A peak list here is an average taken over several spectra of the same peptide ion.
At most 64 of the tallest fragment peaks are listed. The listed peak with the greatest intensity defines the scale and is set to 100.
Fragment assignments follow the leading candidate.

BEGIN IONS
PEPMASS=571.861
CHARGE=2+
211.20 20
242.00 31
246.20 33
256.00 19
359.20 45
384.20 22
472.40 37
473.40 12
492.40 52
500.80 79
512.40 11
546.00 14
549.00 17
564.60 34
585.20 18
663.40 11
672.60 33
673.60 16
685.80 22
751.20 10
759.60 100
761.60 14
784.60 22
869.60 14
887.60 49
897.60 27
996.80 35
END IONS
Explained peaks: y(2)+ +VK 246.20, y(3)+ +I 359.20, y(4)+ +L 472.40, y(5)+ +L 585.20, y(6)+ +S 672.60, y(7)+ +S 759.60, y(8)+ +Q 887.60, y(9)++ +L 500.80, b(3)+ +AAL 256.00, b(4)+ +Q 384.20, b(8)+ 784.60, b(9)+ +I 897.60, b(10)+ +V 996.80, y(8)-H2O+ or a(9)+ 869.60, y(4)+ M+1 473.40, y(6)+ M+1 673.60
Putative peptide: AALQSSLLIVK
Match confidence: 99%
PTMs: none
Calculated monoisotopic mass: 1141.7071 Da
Intensity explained: 70%
Bonds covered: 9 of 10
Protein's organism: Danio rerio
Order not shown by the fragments: none

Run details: The analysed material came from Danio rerio. Precursor fragmentation: CID. Low-resolution MS/MS; allow 0.5 m/z on fragment masses.